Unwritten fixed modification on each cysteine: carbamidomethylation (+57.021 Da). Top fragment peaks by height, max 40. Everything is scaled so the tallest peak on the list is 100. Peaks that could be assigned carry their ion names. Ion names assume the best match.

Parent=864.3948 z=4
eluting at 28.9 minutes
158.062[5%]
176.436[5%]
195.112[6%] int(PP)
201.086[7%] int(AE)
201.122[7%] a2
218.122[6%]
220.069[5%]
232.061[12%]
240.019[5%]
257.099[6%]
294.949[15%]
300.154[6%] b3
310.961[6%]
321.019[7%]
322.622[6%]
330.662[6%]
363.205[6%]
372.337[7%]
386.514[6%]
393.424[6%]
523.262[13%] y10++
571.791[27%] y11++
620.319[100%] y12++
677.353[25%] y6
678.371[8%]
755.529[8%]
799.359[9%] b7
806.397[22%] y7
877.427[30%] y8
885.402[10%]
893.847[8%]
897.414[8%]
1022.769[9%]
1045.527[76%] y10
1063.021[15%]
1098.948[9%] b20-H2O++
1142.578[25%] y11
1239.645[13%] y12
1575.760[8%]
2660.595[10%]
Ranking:
#1 EVAENQQNQSSDPEEEKGSQPPPAAESQSSLR with an M+1 precursor 80%
Neutral mass: 3453.550 Da (M+1 peak)

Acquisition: The sample comes from Homo sapiens. The digesting enzyme was trypsin. Fragmentation | HCD.